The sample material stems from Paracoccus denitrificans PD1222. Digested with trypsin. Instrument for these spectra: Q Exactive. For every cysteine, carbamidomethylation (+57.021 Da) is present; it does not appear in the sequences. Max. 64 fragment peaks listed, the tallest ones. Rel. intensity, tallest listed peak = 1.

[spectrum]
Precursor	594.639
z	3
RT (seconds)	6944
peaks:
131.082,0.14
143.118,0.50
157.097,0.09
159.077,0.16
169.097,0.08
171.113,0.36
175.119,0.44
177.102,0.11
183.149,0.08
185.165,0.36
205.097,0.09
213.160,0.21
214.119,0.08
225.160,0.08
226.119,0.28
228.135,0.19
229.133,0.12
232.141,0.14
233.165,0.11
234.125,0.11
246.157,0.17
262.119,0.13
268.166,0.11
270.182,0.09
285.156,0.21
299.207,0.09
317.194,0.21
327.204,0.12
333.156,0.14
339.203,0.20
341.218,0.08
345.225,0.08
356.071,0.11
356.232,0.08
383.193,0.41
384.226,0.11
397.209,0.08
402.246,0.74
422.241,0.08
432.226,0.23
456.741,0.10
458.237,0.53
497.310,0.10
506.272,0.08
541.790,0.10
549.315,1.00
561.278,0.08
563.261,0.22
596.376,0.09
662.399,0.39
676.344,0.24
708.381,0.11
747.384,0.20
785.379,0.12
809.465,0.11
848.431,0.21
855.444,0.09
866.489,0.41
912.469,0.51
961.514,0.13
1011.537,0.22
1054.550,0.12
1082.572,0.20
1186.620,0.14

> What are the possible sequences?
{"SALGGVDQGMGFLFGVAR": 0.99}

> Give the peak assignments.
a2 = 131.082, b2 = 159.077, y1 = 175.119, internal GGV = 214.119, internal LGG = 228.135, y2-NH3 = 229.133, y2 = 246.157, internal LGGV = 327.204, y3 = 345.225, y4 = 402.246, y5 = 549.315, y6 = 662.399, b9 = 785.379, y7 = 809.465, y8 = 866.489, y10 = 1054.550
Probably mixed in: IVAGVGVPQLTAIMDAAR, 3+, precursor 594.67. Ions: b2 = 213.160, y3 = 317.194, b4 = 341.218, b6 = 497.310, y5 = 563.261, b7 = 596.376, y6 = 676.344, y7 = 747.384, y8 = 848.431, y9 = 961.514, y11 = 1186.620